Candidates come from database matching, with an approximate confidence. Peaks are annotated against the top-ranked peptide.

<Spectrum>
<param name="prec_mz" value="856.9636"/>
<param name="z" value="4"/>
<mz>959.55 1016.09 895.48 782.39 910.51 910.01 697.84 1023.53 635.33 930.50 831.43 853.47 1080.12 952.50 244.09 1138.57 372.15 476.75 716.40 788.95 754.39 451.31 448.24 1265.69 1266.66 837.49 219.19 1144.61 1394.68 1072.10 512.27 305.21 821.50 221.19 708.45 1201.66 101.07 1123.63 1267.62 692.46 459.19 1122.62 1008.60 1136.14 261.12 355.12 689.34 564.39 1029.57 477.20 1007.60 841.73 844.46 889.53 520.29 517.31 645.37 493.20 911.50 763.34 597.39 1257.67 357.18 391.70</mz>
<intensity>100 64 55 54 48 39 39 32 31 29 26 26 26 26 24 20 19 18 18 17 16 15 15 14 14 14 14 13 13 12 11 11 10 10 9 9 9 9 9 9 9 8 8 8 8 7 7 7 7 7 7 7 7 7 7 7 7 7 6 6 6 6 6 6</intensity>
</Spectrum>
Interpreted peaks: 101.07 is Imm-Q | 244.09 is internal-QD | 357.18 is internal-LGAD | 372.15 is internal-DQQ | 517.31 is y4 | 635.33 is b3 | 645.37 is y5 | 716.40 is y6 | 782.39 is b4 | 788.95 is y11(2+) | 831.43 is y7 | 853.47 is y12(2+) | 895.48 is b5 | 910.01 is y13(2+) | 910.51 is y13(2+) iso1 | 930.50 is y8 | 952.50 is b6 | 959.55 is y14(2+) | 1016.09 is y15(2+) | 1023.53 is b7 | 1029.57 is y9 | 1080.12 is y16(2+) | 1138.57 is b8 | 1201.66 is y18(2+) | 1265.69 is y20(2+) | 1394.68 is b10
Leading candidate: [+304.2054]-SQDFLGADQQIVIEK[+304.2054]DVVDAQTIQR - 99%
Modifications: an iTRAQ 8-plex tag on the N-terminus and an iTRAQ 8-plex tag on K15; Share of listed intensity explained: 65%; Bond coverage: 18 of 24; Source protein: SEC63 domain-containing protein (PTTT1_LOCUS16388, A0A8J9TJ48); Position in protein: 497-521; Species: Phaeodactylum tricornutum; Precursor neutral mass: 3423.825 Da; Order not shown by the fragments: S1-D3, K15-D16, T22-R25

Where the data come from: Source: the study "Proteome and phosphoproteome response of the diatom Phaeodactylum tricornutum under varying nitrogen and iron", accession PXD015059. The sample was prepared from Phaeodactylum tricornutum. Conditions of this sample: material: cells. The proteins were cleaved with trypsin. Acquired on LTQ Orbitrap Velos.